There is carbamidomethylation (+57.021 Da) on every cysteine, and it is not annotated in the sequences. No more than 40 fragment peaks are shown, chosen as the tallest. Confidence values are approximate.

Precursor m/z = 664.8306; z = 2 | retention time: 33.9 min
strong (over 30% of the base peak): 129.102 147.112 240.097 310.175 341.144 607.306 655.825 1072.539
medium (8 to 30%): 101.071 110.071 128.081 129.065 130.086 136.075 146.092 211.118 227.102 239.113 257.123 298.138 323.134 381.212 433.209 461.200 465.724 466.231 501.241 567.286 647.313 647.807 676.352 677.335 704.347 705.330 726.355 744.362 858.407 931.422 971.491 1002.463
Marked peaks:
* 607.306 = y5
* 655.825 = precursor-H2O 2+
* 147.112 = y1
* 129.102 = y1-H2O
* 1072.539 = y9
* 341.144 = b3-NH3
* 240.097 = b2-NH3
* 310.175 = y2
* 130.086 = y1-NH3
* 858.407 = y7
* 136.075 = Imm-Y
* 381.212 = y3
* 705.330 = b6-NH3
* 239.113 = b2-H2O
* 501.241 = b9-H2O 2+
* 110.071 = Imm-H
* 298.138 = internal-PEA
* 465.724 = b8-H2O 2+
* 744.362 = y6
* 704.347 = b6-H2O
* 1002.463 = b9-NH3
* 101.071 = a1
* 257.123 = b2
* 971.491 = y8
* 931.422 = b8-NH3
* 567.286 = b5-H2O
* 726.355 = y6-H2O
* 461.200 = internal-PEAY
* 227.102 = internal-PE
Peptide: QQTLNHPEAYK
Est. probability: 0.99
Calculated monoisotopic mass: 1327.6521 Da
Matched intensity: 84%
Backbone bonds with an ion: 8 of 10
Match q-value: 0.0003

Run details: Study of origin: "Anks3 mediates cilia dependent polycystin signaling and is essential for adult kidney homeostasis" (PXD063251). Origin (species): Mus musculus. Experimental condition: strain: Pkd1 flox/flox; Pax8rtTA; TetOCre; material: primary kidney cell culture; extract: anti-Anks3 immunoprecipitate, 75 kDa gel band. The digestion used trypsin. Acquired on Q Exactive Plus.